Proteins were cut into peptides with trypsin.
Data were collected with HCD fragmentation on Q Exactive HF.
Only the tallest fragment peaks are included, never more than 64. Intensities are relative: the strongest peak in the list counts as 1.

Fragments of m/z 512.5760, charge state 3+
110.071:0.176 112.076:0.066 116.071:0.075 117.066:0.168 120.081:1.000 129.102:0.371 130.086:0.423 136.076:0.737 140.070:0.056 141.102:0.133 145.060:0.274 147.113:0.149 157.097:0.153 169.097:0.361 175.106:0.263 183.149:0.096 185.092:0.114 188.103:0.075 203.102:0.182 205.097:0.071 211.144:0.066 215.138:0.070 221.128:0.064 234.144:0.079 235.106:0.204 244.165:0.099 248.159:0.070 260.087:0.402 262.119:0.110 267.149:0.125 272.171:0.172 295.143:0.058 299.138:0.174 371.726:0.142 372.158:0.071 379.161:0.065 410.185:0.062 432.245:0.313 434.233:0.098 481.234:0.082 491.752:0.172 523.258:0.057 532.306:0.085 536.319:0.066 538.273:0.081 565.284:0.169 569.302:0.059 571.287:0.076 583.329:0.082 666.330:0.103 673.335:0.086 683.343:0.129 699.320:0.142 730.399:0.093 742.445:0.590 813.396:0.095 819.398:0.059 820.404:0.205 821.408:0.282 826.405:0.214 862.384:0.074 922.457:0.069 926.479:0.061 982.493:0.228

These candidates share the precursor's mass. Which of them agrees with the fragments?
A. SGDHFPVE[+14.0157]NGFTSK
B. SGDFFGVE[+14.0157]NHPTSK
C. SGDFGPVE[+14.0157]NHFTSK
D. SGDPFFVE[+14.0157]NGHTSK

Select B (SGDFFGVE[+14.0157]NHPTSK).

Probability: 90%
Fragment assignments: 110.071 is Imm-H; 117.066 is a2; 120.081 is Imm-F; 129.102 is y1-18; 130.086 is y1-17; 145.060 is b2; 147.113 is y1; 234.144 is y2; 260.087 is b3; 432.245 is y4; 491.752 is y9^2+; 565.284 is y10^2+; 569.302 is y5; 683.343 is y6; 826.405 is y7; 982.493 is y9